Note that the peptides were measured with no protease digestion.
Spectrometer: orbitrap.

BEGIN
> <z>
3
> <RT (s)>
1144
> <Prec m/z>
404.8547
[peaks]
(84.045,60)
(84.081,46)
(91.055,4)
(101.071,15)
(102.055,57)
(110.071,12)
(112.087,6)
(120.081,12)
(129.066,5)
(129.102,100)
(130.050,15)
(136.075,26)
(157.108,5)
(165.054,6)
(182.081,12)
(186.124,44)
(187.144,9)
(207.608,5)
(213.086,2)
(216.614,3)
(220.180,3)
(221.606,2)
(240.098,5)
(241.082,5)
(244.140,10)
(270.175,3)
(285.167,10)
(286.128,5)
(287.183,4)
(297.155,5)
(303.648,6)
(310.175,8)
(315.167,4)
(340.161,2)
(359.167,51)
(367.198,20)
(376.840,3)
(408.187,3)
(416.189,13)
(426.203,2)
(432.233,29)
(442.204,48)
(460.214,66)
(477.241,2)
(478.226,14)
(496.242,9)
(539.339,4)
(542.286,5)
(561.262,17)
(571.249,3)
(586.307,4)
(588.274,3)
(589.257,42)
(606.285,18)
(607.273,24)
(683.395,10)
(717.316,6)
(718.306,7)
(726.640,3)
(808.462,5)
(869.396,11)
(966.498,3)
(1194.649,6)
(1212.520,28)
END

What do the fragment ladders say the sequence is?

The neutral mass of the precursor (m/z 404.8547, 3+) is 1211.542 Da.

y series from the C-terminal end, starting value H2O + H+ (19.018):
y1 182.081: +163.063 = Y
y2 310.175: +128.094 = K
y3 367.198: +57.023 = G
y4 496.242: +129.044 = E
Going from the last y ion to the whole peptide (MH+): 716.31 = a gap, left open

b-ion series, N-terminus onward, starting at 1.007 (a proton):
b2 244.140: +243.133 = tentatively D + K, or R + S, order unknown
b3 359.167: +115.027 = D
b4 460.214: +101.047 = T
b5 589.257: +129.043 = E
b6 717.316: +128.059 = Q

Reading, N- to C-terminus: [243.133 Da]DTEQEGKY (unresolved stretches are given as masses).

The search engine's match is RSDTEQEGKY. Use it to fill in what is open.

RS weighs 243.133, for the gap of 243.133.
The peptide's calculated mass is 1211.542 Da.

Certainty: 99%
Fragment matches:
84.045	immonium E-H2O
84.081	immonium K-NH3
101.071	immonium Q
102.055	immonium E
112.087	immonium R-NH3
136.075	immonium Y
182.081	y1
221.606	b4-H2O²⁺
244.140	b2
286.128	b5-H2O²⁺
297.155	EGK-H2O internal
303.648	y5-H2O²⁺
310.175	y2
315.167	EGK internal
359.167	b3
367.198	y3
442.204	b4-H2O
460.214	b4
478.226	y4-H2O
496.242	y4
561.262	a5
571.249	b5-H2O
589.257	b5
606.285	y5-H2O
607.273	y5-NH3
717.316	b6
Probably co-isolated: RQFPGSHRVK (3+), giving b2 285.167, b3 432.233, y4 539.339, b5 586.307, y6 683.395, b8 966.498